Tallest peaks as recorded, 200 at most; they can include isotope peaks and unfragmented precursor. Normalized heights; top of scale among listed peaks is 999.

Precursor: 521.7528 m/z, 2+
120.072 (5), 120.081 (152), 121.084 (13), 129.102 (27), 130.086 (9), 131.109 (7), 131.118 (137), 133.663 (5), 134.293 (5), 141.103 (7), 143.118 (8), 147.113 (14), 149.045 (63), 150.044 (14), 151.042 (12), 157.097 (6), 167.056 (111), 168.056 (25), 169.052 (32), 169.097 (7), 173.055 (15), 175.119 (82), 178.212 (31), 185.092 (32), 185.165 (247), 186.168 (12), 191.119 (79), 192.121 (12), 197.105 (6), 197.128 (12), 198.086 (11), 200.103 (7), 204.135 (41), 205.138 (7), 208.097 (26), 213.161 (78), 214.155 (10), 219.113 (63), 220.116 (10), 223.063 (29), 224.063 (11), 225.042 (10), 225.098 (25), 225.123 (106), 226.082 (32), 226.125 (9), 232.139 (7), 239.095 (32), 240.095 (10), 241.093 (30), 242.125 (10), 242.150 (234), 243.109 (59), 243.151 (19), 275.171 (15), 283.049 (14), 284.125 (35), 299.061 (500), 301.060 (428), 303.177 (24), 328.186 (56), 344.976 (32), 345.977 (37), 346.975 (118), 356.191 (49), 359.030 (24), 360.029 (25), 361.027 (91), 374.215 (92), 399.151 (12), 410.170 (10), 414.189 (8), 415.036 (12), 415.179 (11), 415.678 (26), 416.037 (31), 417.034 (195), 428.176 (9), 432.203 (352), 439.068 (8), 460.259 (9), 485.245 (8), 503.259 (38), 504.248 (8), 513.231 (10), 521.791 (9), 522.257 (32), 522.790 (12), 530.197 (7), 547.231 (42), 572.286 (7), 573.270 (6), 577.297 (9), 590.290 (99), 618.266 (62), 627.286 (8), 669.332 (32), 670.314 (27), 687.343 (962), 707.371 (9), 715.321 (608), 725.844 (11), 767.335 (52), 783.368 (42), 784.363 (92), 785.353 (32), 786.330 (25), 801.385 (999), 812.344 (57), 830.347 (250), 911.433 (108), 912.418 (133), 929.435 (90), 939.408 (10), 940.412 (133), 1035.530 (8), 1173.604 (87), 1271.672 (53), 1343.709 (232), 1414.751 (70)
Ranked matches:
- LVDPADPC(+57.02)R | 99%
Modified residues: carbamidomethylation on C8
Molecular formula: C43H71N13O15S
Calculated mass: 1041.4913 Da
Backbone bonds with an ion: 6 of 8
Annotation: y1 at 175.119; y3 at 432.203; y4 at 547.231; y5 at 618.266; y6 at 715.321; y7 at 830.347; y7++ at 415.678; b2 at 213.161; b3 at 328.186; y3-NH3 at 415.179; y7-H2O at 812.344; a2 at 185.165; DPA internal at 284.125; DPAD internal at 399.151; a2 M+1 at 186.168

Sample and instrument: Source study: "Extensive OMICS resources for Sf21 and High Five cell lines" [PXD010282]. Species in the dataset: Spodoptera frugiperda and Trichoplusia ni. Conditions of this sample: strain: High Five; material: cells; extract: tryptic peptides, high pH reversed-phase prefractionated; method: MaxQuant Andromeda peak list, HCD FTMS. Proteins were cut into peptides with trypsin. Fragment peaks have been charge-reduced to 1+ wherever their charge could be determined.